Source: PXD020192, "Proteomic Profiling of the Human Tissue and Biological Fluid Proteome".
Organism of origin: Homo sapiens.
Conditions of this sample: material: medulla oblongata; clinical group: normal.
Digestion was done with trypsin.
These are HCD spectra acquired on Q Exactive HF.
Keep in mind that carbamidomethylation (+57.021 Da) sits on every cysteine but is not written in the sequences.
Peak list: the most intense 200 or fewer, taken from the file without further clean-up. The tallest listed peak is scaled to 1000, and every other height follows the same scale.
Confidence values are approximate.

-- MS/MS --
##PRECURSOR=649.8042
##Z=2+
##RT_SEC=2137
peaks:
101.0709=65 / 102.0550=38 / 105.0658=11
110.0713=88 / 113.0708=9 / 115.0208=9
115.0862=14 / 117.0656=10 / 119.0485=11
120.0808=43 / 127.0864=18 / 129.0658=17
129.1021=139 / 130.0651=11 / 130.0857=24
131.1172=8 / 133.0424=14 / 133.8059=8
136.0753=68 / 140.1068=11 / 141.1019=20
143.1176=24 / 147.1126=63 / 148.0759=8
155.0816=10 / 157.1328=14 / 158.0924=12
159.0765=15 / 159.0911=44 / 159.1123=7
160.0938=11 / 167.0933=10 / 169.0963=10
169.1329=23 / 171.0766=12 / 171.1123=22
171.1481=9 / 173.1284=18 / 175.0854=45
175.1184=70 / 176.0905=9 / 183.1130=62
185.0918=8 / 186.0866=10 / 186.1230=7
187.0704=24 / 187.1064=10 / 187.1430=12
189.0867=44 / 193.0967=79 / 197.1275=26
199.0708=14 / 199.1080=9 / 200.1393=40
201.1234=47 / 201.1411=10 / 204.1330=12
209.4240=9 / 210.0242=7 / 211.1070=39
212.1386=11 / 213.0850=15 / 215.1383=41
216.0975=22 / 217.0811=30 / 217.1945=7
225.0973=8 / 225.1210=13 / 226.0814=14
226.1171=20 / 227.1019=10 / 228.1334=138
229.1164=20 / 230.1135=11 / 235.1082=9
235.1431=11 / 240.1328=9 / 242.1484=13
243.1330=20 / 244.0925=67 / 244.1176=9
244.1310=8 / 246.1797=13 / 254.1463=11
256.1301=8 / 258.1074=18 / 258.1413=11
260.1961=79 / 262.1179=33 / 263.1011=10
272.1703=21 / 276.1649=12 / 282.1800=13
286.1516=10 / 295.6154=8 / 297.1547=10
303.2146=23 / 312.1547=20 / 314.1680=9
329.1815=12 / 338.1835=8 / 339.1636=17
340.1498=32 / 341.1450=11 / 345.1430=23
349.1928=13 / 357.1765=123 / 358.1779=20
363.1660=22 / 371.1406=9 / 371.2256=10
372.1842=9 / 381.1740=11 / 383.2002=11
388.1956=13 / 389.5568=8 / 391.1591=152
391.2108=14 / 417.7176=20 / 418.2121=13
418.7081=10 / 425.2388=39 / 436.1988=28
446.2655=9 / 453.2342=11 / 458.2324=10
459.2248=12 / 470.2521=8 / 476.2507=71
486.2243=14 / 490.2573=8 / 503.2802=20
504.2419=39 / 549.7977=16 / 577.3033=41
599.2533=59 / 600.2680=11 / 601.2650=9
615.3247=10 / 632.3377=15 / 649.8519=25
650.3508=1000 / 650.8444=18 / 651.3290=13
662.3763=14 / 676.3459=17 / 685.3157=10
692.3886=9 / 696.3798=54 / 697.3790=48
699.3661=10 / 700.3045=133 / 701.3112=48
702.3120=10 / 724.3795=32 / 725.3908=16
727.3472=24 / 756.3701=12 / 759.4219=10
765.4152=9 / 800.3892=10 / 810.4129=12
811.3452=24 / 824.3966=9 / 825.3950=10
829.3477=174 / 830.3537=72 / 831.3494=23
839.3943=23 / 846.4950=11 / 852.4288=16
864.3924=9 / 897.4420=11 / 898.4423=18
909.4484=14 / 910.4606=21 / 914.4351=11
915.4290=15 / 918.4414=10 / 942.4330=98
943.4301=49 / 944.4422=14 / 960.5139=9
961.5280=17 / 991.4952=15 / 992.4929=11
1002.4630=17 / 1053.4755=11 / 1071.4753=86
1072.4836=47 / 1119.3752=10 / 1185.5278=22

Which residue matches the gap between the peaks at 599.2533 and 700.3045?
Between the peaks lies a gap of 101.0512, matching threonine (T), for which the residue mass is 101.0477.

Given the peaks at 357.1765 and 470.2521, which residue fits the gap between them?
A gap of 113.0756 fits leucine or isoleucine (L/I), residue mass 113.0841.

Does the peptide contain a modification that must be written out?
No.

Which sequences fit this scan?
LNELETYCTR
Conf.: 99%

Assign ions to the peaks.
175.1184 (y1), 276.1649 (y2), 436.1988 (y3), 599.2533 (y4), 700.3045 (y5), 829.3477 (y6), 942.4330 (y7), 1071.4753 (y8), 1185.5278 (y9), 228.1334 (b2), 357.1765 (b3), 470.2521 (b4), 158.0924 (y1-17), 811.3452 (y6-18), 1053.4755 (y8-18), 211.1070 (b2-17), 339.1636 (b3-18), 340.1498 (b3-17), 453.2342 (b4-17), 200.1393 (a2), 329.1815 (a3), 102.0550 (Imm-E), 133.0424 (Imm-C(cam)), 136.0753 (Imm-Y), 201.1411 (a2+i), 358.1779 (b3+i), 701.3112 (y5+i), 702.3120 (y5+2i), 830.3537 (y6+i), 831.3494 (y6+2i), 943.4301 (y7+i), 1072.4836 (y8+i)

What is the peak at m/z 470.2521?
m/z 470.2521: b4, the first 4 residues (LNEL), charge 1+.